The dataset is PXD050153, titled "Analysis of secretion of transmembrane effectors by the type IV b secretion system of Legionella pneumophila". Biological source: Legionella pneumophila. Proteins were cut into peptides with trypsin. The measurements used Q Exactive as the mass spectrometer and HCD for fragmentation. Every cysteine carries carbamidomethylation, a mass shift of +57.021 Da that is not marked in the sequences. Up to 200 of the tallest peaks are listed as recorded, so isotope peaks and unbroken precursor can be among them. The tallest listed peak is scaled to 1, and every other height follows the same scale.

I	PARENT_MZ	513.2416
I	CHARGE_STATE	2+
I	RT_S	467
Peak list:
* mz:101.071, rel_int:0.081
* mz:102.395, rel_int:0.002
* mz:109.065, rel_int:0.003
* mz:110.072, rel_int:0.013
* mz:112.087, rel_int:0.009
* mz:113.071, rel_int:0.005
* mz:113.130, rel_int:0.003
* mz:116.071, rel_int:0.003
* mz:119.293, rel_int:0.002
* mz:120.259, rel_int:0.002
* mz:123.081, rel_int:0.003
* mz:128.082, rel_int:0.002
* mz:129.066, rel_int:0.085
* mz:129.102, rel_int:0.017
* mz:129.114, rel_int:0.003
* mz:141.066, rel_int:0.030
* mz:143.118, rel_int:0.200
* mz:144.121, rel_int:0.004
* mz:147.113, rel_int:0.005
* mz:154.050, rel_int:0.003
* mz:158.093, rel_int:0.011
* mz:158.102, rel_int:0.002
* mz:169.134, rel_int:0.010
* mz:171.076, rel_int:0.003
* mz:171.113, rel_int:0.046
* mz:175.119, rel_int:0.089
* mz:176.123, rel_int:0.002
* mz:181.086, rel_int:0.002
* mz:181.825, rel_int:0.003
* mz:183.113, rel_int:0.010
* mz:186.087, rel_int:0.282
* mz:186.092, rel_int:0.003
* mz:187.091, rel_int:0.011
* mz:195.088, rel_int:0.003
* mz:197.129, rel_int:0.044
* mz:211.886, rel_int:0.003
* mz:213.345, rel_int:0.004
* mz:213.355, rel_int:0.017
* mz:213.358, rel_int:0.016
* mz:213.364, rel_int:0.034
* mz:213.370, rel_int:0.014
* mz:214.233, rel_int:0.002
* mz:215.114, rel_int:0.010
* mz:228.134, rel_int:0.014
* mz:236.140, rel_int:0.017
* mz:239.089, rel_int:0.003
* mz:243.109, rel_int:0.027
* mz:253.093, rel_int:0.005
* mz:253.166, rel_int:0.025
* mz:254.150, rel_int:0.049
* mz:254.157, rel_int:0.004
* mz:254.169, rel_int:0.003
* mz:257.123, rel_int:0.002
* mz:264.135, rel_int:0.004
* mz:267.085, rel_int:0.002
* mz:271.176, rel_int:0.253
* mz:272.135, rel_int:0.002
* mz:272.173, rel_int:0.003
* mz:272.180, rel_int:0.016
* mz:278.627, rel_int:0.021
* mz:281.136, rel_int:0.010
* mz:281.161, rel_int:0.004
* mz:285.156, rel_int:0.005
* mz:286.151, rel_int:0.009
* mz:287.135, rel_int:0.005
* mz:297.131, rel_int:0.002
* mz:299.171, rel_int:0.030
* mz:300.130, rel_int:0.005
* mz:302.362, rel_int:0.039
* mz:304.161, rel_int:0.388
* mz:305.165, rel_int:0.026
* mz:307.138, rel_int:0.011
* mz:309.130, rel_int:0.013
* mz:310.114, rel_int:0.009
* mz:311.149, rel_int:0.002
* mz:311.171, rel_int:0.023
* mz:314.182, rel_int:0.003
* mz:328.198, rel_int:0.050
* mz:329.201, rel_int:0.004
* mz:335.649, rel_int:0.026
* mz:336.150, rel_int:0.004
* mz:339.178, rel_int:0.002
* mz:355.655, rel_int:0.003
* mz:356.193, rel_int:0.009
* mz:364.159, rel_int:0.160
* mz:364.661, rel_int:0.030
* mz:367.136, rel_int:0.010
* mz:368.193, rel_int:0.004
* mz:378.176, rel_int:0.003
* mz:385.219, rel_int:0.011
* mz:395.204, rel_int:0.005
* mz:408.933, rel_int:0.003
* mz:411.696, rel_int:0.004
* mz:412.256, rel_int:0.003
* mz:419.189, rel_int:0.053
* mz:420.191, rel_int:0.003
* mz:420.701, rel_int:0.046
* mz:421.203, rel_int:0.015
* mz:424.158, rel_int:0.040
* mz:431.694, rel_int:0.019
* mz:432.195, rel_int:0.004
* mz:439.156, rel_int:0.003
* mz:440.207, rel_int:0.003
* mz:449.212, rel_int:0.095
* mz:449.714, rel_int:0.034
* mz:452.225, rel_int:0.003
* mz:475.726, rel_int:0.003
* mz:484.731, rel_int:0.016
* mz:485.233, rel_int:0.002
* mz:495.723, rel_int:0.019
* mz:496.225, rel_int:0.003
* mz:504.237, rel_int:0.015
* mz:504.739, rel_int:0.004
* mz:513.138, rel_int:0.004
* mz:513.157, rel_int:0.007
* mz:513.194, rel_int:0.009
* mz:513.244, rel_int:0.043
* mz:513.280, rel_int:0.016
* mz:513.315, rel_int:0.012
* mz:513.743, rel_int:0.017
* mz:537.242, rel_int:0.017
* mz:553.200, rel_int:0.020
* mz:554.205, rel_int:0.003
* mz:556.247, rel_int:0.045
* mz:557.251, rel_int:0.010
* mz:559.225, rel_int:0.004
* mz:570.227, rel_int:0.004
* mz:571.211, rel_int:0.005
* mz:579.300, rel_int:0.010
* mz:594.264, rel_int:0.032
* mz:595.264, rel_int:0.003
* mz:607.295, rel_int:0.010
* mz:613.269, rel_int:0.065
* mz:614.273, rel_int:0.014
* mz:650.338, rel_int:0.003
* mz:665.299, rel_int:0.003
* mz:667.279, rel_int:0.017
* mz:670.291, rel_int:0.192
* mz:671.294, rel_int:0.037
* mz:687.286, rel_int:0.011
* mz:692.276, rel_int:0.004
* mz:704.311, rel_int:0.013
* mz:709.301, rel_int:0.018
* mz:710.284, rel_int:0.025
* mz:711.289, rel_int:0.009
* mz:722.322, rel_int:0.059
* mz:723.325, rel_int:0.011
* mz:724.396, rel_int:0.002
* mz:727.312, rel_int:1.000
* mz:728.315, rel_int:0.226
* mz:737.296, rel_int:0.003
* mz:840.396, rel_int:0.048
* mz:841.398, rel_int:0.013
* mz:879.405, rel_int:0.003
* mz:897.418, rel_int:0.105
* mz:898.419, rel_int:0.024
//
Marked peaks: 175.119 = y1, 304.161 = y2, 419.189 = y3, 556.247 = y4, 613.269 = y5, 307.138 = y5++, 670.291 = y6, 335.649 = y6++, 727.312 = y7, 364.159 = y7++, 840.396 = y8, 420.701 = y8++, 897.418 = y9, 449.212 = y9++, 484.731 = y10++, 129.066 = b2, 186.087 = b3, 299.171 = b4, 356.193 = b5, 607.295 = b8, 722.322 = b9, 286.151 = y2-H2O, 287.135 = y2-NH3, 709.301 = y7-H2O, 710.284 = y7-NH3, 411.696 = y8-H2O++, 879.405 = y9-H2O, 440.207 = y9-H2O++, 475.726 = y10-H2O++, 281.161 = b4-H2O, 395.204 = b6-H2O, 452.225 = b7-H2O, 704.311 = b9-H2O, 101.071 = a2, 158.093 = a3, 271.176 = a4, 328.198 = a5, 579.300 = a8, 504.237 = parent-H2O++, 513.244 = parent++, 143.118 = int(GL-CO), 171.113 = int(GL), 195.088 = int(GH), 228.134 = int(GLG), 253.093 = int(HD), 285.156 = int(GLGG), 309.130 = int(GGGH), 310.114 = int(GHD), 367.136 = int(GGHD), 439.156 = int(GHDE), 110.072 = imm(H), 112.087 = imm(R-NH3), 129.114 = imm(R), 144.121 = int(GL-CO) isotope, 176.123 = y1 isotope, 187.091 = b3 isotope, 272.180 = a4 isotope, 305.165 = y2 isotope, 329.201 = a5 isotope, 336.150 = y6++ isotope, 364.661 = y7++ isotope, 420.191 = y3 isotope, 421.203 = y8++ isotope, 449.714 = y9++ isotope, 485.233 = y10++ isotope, 504.739 = parent-H2O++ isotope, 513.743 = parent++ isotope, 557.251 = y4 isotope, 614.273 = y5 isotope, 671.294 = y6 isotope, 711.289 = y7-NH3 isotope, 723.325 = b9 isotope, 728.315 = y7 isotope, 841.398 = y8 isotope, 898.419 = y9 isotope
Peptide matches:
  GAGLGGGHDER	0.99
PTMs: none
Formula: C40H64N16O16
From protein: ATP-dependent zinc metalloprotease FtsH (ftsH, A0AAN5T7W4)
Residues: 265-275
Protein's organism: Legionella pneumophila